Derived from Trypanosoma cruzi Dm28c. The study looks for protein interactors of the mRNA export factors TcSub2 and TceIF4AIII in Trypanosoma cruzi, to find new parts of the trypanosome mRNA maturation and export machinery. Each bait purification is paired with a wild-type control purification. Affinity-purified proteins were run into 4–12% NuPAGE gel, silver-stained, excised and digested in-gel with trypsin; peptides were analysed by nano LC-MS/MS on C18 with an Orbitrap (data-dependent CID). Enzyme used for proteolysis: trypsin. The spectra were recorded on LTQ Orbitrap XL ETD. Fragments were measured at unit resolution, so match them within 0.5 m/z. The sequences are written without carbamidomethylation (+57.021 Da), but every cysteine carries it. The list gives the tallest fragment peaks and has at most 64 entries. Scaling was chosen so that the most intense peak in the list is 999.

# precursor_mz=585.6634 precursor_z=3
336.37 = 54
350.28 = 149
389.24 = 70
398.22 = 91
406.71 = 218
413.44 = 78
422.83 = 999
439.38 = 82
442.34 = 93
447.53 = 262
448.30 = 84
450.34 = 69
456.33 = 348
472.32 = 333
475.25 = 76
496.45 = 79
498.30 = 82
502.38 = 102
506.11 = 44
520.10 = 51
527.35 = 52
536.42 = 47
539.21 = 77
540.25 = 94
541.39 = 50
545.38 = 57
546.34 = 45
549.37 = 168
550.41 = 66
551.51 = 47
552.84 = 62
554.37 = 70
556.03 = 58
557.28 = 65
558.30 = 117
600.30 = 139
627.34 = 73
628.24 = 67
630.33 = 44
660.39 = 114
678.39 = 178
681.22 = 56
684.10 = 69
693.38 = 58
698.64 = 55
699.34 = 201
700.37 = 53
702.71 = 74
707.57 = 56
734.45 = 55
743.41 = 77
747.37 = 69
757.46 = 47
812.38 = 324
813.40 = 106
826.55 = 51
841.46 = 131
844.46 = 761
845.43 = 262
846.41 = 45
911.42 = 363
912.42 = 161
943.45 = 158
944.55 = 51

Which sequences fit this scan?
1. NKENNVIVPSSALTIR, probability 0.99

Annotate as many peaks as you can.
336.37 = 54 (none)
350.28 = 149 (b6^2+)
389.24 = 70 (y3)
398.22 = 91 (none)
406.71 = 218 (b7^2+)
413.44 = 78 (none)
422.83 = 999 (y8^2+)
439.38 = 82 (none)
442.34 = 93 (none)
447.53 = 262 (none)
448.30 = 84 (none)
450.34 = 69 (none)
456.33 = 348 (b8^2+)
472.32 = 333 (y9^2+)
475.25 = 76 (none)
496.45 = 79 (none)
498.30 = 82 (none)
502.38 = 102 (y4)
506.11 = 44 (none)
520.10 = 51 (none)
527.35 = 52 (none)
536.42 = 47 (none)
539.21 = 77 (none)
540.25 = 94 (none)
541.39 = 50 (none)
545.38 = 57 (none)
546.34 = 45 (none)
549.37 = 168 (none)
550.41 = 66 (none)
551.51 = 47 (none)
552.84 = 62 (none)
554.37 = 70 (none)
556.03 = 58 (none)
557.28 = 65 (none)
558.30 = 117 (none)
600.30 = 139 (b5)
627.34 = 73 (none)
628.24 = 67 (none)
630.33 = 44 (none)
660.39 = 114 (y6)
678.39 = 178 (none)
681.22 = 56 (none)
684.10 = 69 (none)
693.38 = 58 (none)
698.64 = 55 (none)
699.34 = 201 (b6)
700.37 = 53 (b6 isotope)
702.71 = 74 (none)
707.57 = 56 (none)
734.45 = 55 (b14^2+)
743.41 = 77 (none)
747.37 = 69 (y7)
757.46 = 47 (none)
812.38 = 324 (b7)
813.40 = 106 (b7 isotope)
826.55 = 51 (none)
841.46 = 131 (none)
844.46 = 761 (y8)
845.43 = 262 (y8 isotope)
846.41 = 45 (none)
911.42 = 363 (b8)
912.42 = 161 (b8 isotope)
943.45 = 158 (y9)
944.55 = 51 (y9 isotope)

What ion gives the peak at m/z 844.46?
m/z 844.46 = y8; the last 8 residues (PSSALTIR), charge 1+.